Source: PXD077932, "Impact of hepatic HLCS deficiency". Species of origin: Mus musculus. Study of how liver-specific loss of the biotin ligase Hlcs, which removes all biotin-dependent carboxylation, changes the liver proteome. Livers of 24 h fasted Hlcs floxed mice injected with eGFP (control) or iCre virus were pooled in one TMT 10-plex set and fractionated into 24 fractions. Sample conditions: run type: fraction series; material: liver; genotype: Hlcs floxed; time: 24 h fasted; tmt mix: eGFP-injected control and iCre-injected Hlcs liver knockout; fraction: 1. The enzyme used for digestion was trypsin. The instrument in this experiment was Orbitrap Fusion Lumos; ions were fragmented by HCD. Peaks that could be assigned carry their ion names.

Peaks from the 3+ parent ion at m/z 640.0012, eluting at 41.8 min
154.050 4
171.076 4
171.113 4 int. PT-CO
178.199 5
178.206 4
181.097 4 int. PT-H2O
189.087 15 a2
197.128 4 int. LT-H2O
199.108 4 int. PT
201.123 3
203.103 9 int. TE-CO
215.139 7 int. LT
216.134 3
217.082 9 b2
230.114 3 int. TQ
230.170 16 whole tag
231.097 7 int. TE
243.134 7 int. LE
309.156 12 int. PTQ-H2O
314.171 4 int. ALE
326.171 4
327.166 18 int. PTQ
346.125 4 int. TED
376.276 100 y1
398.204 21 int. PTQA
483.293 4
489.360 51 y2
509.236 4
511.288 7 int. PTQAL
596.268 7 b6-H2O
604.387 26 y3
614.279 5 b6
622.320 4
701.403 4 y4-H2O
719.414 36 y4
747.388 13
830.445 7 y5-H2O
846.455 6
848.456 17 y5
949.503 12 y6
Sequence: SEPTQALELTEDDIK(tmt)
Chance of being right: 0.99
Other possibilities: none found
Mods: a TMT 6/10/11-plex tag on K15
Theoretical neutral mass: 1916.9782 Da
Error: +1.9 ppm
Backbone bonds with an ion: 8 of 14
Precursor neutral mass: 1916.982 Da